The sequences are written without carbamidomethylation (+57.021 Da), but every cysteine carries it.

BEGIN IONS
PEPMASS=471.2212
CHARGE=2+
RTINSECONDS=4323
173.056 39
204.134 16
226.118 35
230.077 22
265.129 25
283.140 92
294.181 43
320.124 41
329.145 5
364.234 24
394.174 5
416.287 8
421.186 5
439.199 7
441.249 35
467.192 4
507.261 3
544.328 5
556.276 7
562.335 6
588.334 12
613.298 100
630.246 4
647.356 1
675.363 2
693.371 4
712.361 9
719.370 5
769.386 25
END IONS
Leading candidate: GDGVGDFFK [confident, 99%]
PTMs: none; Error: -1.3 ppm; Intensity explained: 57%; Protein: Fibrinogen alpha chain isoform X1 (fga, A0A1S3SBW9); Location: 317-325; Stretches of unproven order: G1-D2, F8-K9
Marked peaks: 173.056 is b2, 230.077 is b3, 294.181 is y2, 320.124 is internal GDF, 329.145 is b4, 441.249 is y3, 467.192 is internal GDFF, 556.276 is y4, 613.298 is y5, 630.246 is b7-H2O, 712.361 is y6, 769.386 is y7

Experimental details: Source species: Salmo salar. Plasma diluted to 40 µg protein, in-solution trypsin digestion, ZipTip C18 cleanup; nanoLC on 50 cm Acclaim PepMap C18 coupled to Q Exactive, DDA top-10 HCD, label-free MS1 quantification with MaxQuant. Sample conditions: material: blood plasma. Enzymatic digestion was performed using trypsin. Source instrument: Q Exactive.